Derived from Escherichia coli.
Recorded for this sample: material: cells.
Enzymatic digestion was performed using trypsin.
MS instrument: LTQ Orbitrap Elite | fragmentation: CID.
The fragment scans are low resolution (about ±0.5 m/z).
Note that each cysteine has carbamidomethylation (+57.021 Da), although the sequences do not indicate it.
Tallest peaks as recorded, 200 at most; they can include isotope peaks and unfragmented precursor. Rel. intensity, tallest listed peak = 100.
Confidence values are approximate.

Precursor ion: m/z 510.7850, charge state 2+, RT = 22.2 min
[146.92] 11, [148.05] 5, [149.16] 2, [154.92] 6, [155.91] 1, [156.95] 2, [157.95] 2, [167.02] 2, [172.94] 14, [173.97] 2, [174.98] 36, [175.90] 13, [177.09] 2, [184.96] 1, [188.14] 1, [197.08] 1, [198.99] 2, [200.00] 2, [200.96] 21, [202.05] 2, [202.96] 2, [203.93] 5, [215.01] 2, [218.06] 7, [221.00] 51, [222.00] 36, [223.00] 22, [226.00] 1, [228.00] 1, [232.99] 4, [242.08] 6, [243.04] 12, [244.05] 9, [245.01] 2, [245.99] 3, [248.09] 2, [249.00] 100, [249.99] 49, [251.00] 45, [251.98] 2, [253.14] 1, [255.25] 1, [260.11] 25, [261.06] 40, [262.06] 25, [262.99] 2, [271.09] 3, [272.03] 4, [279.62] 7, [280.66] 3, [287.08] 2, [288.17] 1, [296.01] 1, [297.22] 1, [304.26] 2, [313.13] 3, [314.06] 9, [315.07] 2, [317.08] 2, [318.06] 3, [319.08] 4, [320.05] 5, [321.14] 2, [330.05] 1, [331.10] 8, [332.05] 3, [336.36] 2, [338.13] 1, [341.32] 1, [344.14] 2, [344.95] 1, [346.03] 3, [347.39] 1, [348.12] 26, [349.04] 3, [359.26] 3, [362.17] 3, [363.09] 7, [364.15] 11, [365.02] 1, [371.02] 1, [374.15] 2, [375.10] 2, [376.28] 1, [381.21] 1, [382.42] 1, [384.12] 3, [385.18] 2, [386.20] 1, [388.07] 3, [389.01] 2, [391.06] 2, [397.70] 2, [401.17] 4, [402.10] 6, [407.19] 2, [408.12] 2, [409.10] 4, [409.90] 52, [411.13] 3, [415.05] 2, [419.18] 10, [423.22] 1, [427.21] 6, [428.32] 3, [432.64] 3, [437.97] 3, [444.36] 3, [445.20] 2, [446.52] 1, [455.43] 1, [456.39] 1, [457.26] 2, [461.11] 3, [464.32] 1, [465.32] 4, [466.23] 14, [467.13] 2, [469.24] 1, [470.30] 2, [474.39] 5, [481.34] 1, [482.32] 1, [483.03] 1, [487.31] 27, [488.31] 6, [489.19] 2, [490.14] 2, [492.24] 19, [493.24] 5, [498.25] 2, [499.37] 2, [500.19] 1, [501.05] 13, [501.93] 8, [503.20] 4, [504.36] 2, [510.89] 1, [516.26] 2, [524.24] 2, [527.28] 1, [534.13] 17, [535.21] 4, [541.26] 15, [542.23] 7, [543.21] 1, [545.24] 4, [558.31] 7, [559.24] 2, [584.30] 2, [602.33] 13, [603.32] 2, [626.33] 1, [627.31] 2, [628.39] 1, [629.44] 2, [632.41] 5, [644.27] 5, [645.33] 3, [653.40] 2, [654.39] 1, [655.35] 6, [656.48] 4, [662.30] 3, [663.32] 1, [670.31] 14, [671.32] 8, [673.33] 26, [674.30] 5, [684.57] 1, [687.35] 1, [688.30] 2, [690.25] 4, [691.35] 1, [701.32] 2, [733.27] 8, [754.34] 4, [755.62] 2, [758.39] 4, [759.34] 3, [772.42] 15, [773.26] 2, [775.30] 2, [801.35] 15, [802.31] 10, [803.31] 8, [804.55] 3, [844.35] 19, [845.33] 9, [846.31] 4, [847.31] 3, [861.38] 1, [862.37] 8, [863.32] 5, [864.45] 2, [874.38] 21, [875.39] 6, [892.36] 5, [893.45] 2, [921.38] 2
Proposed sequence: [-17.0265]-QHVADRLAK
Assignment confidence: near certain, 99%
Other candidates: none
Elemental formula: C44H73N15O13
Calculated monoisotopic mass: 1019.5512 Da
Error: +4.1 ppm
Matched intensity: 28%
Backbone bonds with an ion: 7 of 8
Protein: Ribosome-associated factor Y (yfiA, P0AD51)
Neutral mass: 1019.555 Da
Order taken from the database: Q1-H2
Peak assignments: b_2 249.00; a_2 221.00; y_4 487.31; y_6 673.33; b_3 348.12; b_8 874.38; b_5 534.13; y_7 772.42; y_5 602.33; y_1 146.92; b_4 419.18; y_3-NH3 314.06; y_2 218.06; y_4 iso1 488.31; b_8 iso1 875.39; y_6-H2O 655.35; y_6 iso1 674.30; b_6 690.25; b_5 iso1 535.21; b_4-H2O 401.17; y_3-H2O 313.13; y_7 iso1 773.26; y_5 iso1 603.32; b_6 iso1 691.35